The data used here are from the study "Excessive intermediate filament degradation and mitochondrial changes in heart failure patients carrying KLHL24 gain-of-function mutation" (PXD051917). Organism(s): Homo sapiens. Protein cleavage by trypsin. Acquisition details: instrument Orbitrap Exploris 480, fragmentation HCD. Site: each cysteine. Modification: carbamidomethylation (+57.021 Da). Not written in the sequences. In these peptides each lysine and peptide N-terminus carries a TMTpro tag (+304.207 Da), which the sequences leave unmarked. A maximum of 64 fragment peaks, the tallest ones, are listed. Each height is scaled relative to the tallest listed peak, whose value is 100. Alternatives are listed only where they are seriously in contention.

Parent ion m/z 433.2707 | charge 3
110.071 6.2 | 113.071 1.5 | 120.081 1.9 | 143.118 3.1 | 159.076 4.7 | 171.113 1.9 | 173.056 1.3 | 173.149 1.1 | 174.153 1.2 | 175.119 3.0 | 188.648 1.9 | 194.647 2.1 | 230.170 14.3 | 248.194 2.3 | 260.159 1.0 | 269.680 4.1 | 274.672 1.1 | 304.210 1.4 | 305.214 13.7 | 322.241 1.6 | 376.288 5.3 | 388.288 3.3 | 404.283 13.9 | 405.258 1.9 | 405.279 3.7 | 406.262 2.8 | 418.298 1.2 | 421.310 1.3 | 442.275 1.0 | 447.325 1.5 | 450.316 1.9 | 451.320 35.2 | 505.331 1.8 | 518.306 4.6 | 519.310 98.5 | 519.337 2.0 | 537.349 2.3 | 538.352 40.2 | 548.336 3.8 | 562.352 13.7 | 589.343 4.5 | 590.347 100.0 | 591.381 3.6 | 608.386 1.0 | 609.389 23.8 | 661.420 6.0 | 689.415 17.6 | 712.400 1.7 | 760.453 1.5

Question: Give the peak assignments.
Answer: y1 +K = 451.32, y2 +S = 538.35, y2++ = 269.68, y3 +A = 609.39, b1 +V = 404.28, b2 +D = 519.31, b3 +A = 590.35, b4 +V = 689.42, b5 +A = 760.45, y3-H2O = 591.38, a1 = 376.29, a3 = 562.35, a4 = 661.42, int(AV-CO) = 143.12, int(AS) = 159.08, int(AV) = 171.11, intact tag = 305.21

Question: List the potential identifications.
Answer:
1. VDAVASK - secure

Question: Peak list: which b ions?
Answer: b1, b2, b3, b4 and b5.

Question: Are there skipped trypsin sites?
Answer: None.

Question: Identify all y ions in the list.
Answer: y1, y2 and y3.

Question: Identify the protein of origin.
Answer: Acyl-coenzyme A synthetase ACSM3, mitochondrial (ACSM3, Q53FZ2), residues 181 to 187; the same sequence is also encoded elsewhere (other genes: 1).